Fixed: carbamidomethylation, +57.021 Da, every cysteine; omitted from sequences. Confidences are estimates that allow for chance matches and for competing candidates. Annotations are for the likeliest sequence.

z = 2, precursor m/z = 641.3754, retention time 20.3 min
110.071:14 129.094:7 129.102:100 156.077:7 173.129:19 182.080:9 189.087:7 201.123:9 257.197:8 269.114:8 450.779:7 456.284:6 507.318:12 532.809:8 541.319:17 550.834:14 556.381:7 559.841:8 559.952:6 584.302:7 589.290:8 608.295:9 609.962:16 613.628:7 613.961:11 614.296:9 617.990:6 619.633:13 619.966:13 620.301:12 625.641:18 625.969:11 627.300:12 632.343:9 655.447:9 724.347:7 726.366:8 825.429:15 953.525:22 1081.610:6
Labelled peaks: 173.129 -> a2, 182.080 -> y1, 201.123 -> b2, 269.114 -> y2, 507.318 -> b9++, 532.809 -> y9-NH3++, 541.319 -> y9++, 550.834 -> b10++, 556.381 -> b5, 627.300 -> y5, 655.447 -> b6, 726.366 -> y6, 825.429 -> y7, 953.525 -> y8, 1081.610 -> y9
Best hit: SLKKVVKETSY [almost certain]
Chemical formula: C58H100N14O18 | Intensity explained: 35% | Bond coverage: 7 of 10 | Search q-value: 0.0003 | Organism: Homo sapiens | Peptide ends: one end was not made by the enzyme | Order not fixed by the main ion series: S1-L2, K7-T9

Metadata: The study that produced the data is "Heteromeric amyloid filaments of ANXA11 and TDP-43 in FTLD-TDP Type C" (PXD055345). Material from Homo sapiens was analysed. The sample: material: prefrontal cortex, sarkosyl-insoluble filament extract; clinical group: FTLD-TDP type C; extract: sarkosyl-insoluble, chymotrypsin digest; fraction: 3. Cleaved with chymotrypsin. How were the spectra acquired? On Q Exactive Plus, using HCD.